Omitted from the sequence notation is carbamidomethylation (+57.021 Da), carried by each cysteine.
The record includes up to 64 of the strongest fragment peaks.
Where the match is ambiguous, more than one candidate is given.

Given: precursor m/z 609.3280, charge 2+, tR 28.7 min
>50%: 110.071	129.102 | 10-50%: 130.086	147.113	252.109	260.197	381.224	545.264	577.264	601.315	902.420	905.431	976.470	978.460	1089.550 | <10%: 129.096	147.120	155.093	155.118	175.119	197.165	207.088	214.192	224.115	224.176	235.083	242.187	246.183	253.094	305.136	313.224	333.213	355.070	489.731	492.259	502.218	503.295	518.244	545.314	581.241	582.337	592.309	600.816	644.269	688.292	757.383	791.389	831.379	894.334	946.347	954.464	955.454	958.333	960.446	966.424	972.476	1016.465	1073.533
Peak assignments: 129.102 y1-H2O | 147.113 y1 | 976.470 y9 | 1089.550 y10 | 130.086 y1-NH3 | 905.431 y8 | 242.187 b2 | 757.383 b7 | 972.476 b9 | 333.213 y3 | 224.176 b2-H2O | 600.816 prec-NH3++ | 791.389 y7 | 246.183 y2 | 955.454 b9-NH3 | 954.464 b9-H2O | 214.192 a2 | 313.224 b3
Rank 1: KLANNSEQSVK - very strong
Mods: none | Calculated mass: 1216.6412 Da | Error: +0.2 ppm | Explained intensity: 44% | Cleavages seen: 8 of 10 | Observed mass: 1216.641 Da

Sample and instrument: Cleaved with trypsin. Which instrument and fragmentation? Orbitrap Exploris 480 and HCD.